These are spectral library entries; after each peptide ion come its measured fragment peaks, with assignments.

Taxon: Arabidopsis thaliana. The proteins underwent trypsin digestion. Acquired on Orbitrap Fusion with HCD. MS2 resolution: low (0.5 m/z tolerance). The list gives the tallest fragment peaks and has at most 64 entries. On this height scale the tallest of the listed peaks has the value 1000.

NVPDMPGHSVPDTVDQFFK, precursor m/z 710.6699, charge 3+
213.1[274];214.1[277] b2;229.1[81];
292.1[65];294.2[146] y2;316.1[64];
344.1[107];347.6[100];352.5[115];
358.1[66];361.7[212];379.2[64];
388.2[73];402.3[111];423.1[65] y3-H2O;
441.2[104] y3;442.2[67];460.2[147];
478.3[95];517.9[64] b10 2+;548.7[146] y9 2+;
549.3[112];550.5[76];558.7[76];
569.3[110] y4;597.2[67];607.2[107];
635.3[184];636.2[79];683.4[73];
684.3[163] y5;692.4[65];701.8[86];
704.4[73];722.2[144];739.1[113] y13 2+;
785.4[72];787.5[306] y14 2+;788.0[121];
788.4[151];803.4[169];821.3[214];
822.2[81];823.2[90];845.0[91];
852.7[165];853.3[174] y15 2+;854.0[244];
884.3[130] y7;885.5[151];910.4[90];
950.4[160];951.2[144];959.0[534] y17 2+;
959.9[1000];961.2[73];999.3[95];
1079.4[69] y9-NH3;1096.5[561] y9;1097.5[607];
1098.7[136];1195.6[90] y10;1282.5[152] y11;
1284.3[71]
Confidence in the match: 99%